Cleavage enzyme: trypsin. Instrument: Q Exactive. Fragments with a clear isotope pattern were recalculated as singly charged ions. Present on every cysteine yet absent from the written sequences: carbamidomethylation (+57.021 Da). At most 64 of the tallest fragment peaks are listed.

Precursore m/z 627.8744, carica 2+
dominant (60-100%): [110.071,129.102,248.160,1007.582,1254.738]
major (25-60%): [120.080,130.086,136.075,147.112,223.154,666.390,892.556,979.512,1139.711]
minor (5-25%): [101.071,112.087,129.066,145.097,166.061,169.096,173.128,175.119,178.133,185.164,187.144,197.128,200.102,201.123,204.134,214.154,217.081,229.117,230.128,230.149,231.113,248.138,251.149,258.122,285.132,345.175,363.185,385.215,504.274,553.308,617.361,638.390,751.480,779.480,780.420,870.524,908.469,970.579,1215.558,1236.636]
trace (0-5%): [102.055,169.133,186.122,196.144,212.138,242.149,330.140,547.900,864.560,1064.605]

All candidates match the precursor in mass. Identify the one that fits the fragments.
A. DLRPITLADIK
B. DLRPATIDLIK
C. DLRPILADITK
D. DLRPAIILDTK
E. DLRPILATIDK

D: DLRPAIILDTK. Matched ions (b and y): 5 for A, 6 for B, 8 for C, 12 for D and 6 for E.

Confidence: very strong, 99%
Assigned peaks: 112.09 immonium R-NH3, 129.10 y1-H2O, 130.09 y1-NH3, 147.11 y1, 169.10 internal PA, 201.12 a2, 217.08 internal DT, 229.12 b2, 230.15 y2-H2O, 248.16 y2, 345.18 y3-H2O, 363.19 y3, 385.22 b3, 553.31 b5, 666.39 b6, 751.48 a7, 779.48 b7, 864.56 a8, 870.52 y8, 892.56 b8, 1007.58 b9, 1139.71 y10, 1254.74 prec